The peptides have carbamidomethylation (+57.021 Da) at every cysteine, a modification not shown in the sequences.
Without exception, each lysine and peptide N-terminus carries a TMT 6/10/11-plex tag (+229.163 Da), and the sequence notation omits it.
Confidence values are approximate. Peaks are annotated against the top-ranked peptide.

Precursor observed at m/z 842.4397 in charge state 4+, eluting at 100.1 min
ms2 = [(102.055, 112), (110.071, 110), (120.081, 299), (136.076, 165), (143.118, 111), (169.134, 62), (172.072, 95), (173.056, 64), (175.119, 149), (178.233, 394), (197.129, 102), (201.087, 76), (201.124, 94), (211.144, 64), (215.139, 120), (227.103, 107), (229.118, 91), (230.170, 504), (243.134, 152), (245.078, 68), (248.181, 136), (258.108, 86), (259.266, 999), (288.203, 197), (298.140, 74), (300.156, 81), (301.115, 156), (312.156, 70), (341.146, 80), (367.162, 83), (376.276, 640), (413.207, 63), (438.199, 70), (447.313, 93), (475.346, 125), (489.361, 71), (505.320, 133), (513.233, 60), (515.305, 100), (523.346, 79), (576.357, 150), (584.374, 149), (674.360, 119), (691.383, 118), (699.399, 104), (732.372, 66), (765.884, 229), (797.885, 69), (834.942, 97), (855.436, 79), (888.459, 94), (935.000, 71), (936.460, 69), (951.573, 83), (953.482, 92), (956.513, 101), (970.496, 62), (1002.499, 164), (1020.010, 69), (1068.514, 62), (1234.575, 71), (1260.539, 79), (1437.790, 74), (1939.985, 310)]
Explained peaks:
| m/z | ion |
|---|---|
| 175.119 | y1 |
| 288.203 | y2 |
| 953.482 | y8 |
| 1068.514 | y9 |
| 834.942 | b14(2+) |
| 1939.985 | b17 |
| 970.496 | b17(2+) |
| 936.460 | y8-17 |
| 102.055 | imm E |
| 110.071 | imm H |
| 120.081 | imm F |
| 230.170 | tag ion |
Matches:
1) VLAEAIAEGARENDAAEVFIDHVDQADIR [60%]
Measured neutral mass: 3365.730 Da

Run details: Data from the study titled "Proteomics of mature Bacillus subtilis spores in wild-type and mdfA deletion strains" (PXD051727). organism=Bacillus subtilis PY79. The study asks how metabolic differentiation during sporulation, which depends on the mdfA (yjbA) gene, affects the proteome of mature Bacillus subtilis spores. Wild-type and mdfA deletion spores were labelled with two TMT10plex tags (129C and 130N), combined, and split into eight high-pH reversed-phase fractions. Experimental condition: strain: PY79; material: mature spores; extract: high pH reversed-phase peptide fraction; fraction: 1. Proteolysis was carried out with trypsin. Source instrument: Orbitrap Fusion.